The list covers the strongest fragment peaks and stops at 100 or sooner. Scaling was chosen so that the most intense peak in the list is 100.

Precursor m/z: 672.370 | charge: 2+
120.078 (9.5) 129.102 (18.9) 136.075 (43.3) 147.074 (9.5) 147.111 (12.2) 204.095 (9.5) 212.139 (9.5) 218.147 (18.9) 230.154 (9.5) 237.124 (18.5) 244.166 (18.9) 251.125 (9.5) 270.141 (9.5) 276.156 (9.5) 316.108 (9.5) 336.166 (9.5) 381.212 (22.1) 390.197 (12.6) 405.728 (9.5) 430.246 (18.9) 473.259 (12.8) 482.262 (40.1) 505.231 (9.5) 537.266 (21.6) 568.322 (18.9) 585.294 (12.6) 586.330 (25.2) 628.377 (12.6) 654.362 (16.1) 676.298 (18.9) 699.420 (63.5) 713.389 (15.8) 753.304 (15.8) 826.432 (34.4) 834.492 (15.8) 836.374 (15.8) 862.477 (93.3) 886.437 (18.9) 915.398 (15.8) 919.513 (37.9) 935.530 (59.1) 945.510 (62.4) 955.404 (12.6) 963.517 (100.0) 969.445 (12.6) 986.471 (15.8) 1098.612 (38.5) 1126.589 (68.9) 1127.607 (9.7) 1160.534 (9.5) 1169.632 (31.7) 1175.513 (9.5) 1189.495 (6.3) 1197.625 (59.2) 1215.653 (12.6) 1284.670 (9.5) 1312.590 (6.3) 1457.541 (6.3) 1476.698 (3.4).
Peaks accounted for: y1 +K 147.111, y2 +A 218.147, y3 +Y 381.212, y4 +T 482.262, b5 586.330, b6 +L 699.420, b7 +Y 862.477, b8 +T 963.517, b9 +Y 1126.589, b10 +A 1197.625, y1-18 129.102, y10-18 1169.632, b5-18 568.322, b8-18 945.510, b8-18^2+ 473.259, a8 935.530, immonium Y 136.075
Peptide call: RLQSTLYTYAK
Probability: 0.99
Close rivals: none in contention
Formula: C61H98N16O18
Bond coverage: 6 of 10
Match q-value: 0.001
Neutral mass: 1342.725 Da

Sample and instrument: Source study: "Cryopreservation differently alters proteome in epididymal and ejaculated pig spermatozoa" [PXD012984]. Sample species: Sus scrofa domesticus. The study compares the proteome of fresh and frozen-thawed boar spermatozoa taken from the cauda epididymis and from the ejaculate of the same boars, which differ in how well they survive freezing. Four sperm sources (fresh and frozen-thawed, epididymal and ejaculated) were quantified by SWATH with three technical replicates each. Sample details: material: spermatozoa. Cleaved with trypsin. Spectra from TripleTOF 5600.